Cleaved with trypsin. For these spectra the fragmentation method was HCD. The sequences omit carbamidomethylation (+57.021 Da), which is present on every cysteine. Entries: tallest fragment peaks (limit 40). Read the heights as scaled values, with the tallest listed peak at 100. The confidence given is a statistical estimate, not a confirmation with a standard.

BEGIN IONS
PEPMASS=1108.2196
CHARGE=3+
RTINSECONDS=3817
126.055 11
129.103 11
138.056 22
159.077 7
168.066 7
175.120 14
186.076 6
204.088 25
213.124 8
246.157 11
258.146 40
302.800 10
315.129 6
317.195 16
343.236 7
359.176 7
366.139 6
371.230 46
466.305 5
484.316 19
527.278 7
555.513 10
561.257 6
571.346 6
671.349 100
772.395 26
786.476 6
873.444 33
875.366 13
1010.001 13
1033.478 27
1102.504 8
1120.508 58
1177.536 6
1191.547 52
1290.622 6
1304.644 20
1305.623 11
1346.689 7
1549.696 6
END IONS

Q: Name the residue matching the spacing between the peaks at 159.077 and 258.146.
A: The gap equals 99.069 and corresponds to valine (V), which has a residue mass of 99.068.

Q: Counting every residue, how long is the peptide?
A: A total of 32 residues.

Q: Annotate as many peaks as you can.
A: 175.120 y1 +R; 246.157 y2 +A; 317.195 y3 +A; 671.349 y6 +PQE; 772.395 y7 +T; 873.444 y8 +T; 1033.478 y9 +C; 1120.508 y10 +S; 1191.547 y11 +A; 1304.644 y12 +L; 1549.696 y14 +NM; 159.077 b2 +SA; 258.146 b3 +V; 371.230 b4 +L; 484.316 b5 +I; 571.346 b6 +S; 786.476 b8 +SK; 1010.001 b20^2; 1102.504 y10-H2O; 466.305 b5-H2O; 343.236 a4; 315.129 int(AGAD); 359.176 int(INM)

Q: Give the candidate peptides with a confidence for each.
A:
1) SAVLISSKPGCFVAGADINMLASCTTPQEAAR - firm

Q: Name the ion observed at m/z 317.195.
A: It is y3 at m/z 317.195: the last 3 residues (AAR), charge 1+.

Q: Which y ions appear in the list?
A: y1, y2, y3, y6, y7, y8, y9, y10, y11, y12 and y14.

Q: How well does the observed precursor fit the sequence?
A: Theory gives m/z 1108.2125; the error is then +6.4 ppm.